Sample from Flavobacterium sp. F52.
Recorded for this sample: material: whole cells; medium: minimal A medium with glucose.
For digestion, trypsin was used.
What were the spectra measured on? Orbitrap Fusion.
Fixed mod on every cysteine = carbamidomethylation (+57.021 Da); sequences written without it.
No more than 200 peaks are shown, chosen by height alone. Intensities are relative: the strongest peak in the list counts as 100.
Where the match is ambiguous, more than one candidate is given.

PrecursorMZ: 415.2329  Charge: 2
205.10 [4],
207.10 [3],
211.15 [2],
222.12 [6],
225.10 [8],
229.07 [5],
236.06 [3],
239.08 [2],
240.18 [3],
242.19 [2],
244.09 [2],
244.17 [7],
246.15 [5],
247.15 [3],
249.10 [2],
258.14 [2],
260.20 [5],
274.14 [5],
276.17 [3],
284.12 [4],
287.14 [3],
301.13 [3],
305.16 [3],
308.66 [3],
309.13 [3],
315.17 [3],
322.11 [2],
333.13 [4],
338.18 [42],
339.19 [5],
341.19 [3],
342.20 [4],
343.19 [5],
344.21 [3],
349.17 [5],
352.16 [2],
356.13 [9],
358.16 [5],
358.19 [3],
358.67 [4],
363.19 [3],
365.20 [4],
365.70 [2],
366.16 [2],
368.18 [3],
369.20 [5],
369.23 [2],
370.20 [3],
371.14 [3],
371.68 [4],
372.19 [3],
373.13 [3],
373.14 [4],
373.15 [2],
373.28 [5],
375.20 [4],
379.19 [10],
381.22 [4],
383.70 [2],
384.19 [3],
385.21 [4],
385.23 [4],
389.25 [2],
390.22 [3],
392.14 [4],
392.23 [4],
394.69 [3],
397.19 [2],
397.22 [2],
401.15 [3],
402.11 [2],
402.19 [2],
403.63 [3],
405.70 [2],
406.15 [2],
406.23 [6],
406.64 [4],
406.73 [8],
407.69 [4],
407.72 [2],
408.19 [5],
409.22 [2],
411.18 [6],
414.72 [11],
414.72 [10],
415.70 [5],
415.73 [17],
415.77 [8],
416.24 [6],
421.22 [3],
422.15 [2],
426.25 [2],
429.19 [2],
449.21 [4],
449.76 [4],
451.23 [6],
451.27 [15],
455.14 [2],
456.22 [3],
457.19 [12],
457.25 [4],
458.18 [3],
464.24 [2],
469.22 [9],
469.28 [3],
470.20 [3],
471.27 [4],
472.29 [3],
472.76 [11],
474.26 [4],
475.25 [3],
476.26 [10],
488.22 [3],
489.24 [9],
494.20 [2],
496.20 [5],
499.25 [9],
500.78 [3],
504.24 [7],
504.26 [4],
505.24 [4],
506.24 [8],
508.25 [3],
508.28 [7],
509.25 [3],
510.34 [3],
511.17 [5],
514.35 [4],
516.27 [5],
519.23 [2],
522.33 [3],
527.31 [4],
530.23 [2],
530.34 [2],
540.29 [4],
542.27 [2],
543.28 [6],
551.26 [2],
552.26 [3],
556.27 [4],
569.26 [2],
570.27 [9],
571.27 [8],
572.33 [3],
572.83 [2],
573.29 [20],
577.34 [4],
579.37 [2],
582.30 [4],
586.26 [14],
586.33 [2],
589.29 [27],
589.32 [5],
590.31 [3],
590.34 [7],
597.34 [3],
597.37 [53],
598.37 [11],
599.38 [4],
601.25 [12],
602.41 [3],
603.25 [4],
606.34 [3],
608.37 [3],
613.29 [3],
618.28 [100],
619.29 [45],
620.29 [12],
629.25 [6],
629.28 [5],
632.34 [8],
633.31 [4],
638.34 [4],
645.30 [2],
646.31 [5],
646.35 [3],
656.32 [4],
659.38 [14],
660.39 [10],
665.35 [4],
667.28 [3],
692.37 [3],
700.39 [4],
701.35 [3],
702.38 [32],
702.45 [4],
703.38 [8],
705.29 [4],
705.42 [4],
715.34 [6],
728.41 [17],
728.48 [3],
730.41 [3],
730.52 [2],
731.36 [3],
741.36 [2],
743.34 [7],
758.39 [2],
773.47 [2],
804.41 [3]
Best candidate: TMSHLIK 0.55 / TMSHLLK 0.25 / anything else 0.20
Leucine and isoleucine cannot be told apart here.
Matched peaks for the leading candidate:
* 205.10 = a2
* 260.20 = y2
* 373.28 = y3
* 406.23 = parent-H2O(2+)
* 457.19 = b4
* 458.18 = b4 13C
* 510.34 = y4
* 552.26 = b5-H2O
* 570.27 = b5
* 579.37 = y5-H2O
* 597.37 = y5
* 598.37 = y5 13C
* 599.38 = y5 13C2
* 665.35 = b6-H2O
* 728.41 = y6